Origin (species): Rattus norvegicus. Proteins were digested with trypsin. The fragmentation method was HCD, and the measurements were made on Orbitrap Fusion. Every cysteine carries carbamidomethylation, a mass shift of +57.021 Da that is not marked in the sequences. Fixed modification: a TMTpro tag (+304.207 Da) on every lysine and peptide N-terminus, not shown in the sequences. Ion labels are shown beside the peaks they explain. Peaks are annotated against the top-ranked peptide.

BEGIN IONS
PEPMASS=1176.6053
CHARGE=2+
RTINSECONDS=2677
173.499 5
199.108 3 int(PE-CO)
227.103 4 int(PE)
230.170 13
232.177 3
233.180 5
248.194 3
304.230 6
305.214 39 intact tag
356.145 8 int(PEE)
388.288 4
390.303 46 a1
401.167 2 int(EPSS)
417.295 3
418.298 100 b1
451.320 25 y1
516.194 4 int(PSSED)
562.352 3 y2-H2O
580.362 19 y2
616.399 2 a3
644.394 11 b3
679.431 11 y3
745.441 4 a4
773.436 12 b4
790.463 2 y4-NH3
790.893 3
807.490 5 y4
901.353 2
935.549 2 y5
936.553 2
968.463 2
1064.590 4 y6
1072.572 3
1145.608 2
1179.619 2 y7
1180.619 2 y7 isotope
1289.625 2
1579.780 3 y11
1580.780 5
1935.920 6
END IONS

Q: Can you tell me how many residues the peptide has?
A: 15 residues.

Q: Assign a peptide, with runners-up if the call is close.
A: LPEEPSSEDEQQVEK
Confidence: almost certain, 99%
Other candidates: none

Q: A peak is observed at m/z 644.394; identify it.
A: m/z 644.394 is due to b3, that is, the first 3 residues (LPE), charge 1+.

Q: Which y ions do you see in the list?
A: y1, y2, y3, y4, y5, y6, y7 and y11.

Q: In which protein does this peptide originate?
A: Intersectin-1 (Itsn1, Q9WVE9), residues 329 to 343.